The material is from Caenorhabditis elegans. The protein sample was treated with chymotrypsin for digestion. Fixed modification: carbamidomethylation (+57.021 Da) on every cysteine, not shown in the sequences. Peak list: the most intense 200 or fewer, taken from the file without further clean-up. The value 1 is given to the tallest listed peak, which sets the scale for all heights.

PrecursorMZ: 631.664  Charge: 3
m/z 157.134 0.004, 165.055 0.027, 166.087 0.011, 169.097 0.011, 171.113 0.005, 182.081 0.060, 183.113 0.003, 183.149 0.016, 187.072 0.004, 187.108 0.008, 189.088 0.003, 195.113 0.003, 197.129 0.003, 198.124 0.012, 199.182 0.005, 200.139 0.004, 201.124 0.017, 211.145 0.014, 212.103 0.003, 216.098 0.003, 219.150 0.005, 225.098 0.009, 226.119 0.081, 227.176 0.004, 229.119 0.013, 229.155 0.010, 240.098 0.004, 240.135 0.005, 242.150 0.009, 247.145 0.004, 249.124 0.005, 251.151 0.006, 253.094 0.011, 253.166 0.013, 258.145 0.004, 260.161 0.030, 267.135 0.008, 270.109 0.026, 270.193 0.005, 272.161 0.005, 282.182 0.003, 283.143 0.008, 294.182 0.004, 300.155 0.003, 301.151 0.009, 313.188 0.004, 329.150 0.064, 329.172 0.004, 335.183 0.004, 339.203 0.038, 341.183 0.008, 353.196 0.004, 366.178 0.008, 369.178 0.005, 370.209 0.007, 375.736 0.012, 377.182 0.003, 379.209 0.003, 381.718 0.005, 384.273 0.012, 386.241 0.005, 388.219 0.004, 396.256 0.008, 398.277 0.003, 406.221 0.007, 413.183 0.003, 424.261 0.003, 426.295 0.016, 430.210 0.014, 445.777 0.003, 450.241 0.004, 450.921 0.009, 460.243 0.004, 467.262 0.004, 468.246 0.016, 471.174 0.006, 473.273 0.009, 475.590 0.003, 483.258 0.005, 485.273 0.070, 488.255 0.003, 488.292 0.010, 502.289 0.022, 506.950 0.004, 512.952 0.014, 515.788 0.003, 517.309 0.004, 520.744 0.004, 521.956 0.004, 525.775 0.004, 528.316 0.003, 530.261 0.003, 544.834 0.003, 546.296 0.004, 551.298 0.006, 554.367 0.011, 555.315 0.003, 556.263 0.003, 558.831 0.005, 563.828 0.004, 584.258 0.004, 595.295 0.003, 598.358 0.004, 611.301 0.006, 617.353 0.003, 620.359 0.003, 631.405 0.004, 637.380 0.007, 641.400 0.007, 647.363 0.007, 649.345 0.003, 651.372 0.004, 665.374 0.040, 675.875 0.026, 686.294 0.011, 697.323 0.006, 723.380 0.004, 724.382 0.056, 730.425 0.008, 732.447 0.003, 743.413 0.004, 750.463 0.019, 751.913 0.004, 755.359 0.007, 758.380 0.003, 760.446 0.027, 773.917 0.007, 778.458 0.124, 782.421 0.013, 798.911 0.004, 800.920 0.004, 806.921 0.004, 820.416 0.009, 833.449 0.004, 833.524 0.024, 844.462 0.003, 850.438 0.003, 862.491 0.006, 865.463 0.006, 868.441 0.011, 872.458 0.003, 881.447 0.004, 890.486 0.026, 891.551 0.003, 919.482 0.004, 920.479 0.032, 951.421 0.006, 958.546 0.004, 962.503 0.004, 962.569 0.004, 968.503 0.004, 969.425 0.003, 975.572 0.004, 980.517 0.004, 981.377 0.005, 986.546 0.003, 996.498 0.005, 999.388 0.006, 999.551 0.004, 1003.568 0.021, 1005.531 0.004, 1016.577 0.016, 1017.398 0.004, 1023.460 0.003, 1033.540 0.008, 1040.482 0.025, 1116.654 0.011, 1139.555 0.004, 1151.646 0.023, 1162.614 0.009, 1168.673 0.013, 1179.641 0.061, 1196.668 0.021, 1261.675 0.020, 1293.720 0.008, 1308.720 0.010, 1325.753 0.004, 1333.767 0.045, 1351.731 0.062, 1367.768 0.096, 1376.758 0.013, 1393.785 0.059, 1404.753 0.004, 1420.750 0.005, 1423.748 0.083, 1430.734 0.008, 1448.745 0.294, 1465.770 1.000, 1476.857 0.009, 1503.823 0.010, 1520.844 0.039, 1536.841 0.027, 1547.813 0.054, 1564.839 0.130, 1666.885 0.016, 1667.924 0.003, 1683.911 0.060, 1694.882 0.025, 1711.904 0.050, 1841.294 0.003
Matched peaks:
182.081,y1 +Y
329.150,y2 +F
697.323,y6
270.193,b2 +LR
426.295,b3 +R
833.524,b7
962.569,b8 +E
517.309,b9++ +A
1196.668,b10 +Y
1293.720,b11 +P
647.363,b11++
675.875,b12++ +G
1465.770,b13 +D
1564.839,b14 +V
1711.904,b15 +F
881.447,y15-H2O++
253.166,b2-NH3
473.273,b8-NH3++
1016.577,b9-NH3
1179.641,b10-NH3
1448.745,b13-NH3
724.382,b13-H2O++
1547.813,b14-NH3
773.917,b14-H2O++
1694.882,b15-NH3
1168.673,a10
1536.841,a14
1683.911,a15
195.113,internal-PP
219.150,internal-VF-CO
247.145,internal-VF
270.109,internal-PGD
369.178,internal-PGDV
Proposed peptide: LRRPPGREAYPGDVFY (90%)
Formula: C87H129N25O23 | Theoretical neutral mass: 1891.9693 Da | Matched intensity: 53% | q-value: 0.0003 | Protein match: ATP synthase subunit alpha, mitochondrial (atp-1, Q9XXK1) | Taxon: Caenorhabditis elegans | Precursor neutral mass: 1891.970 Da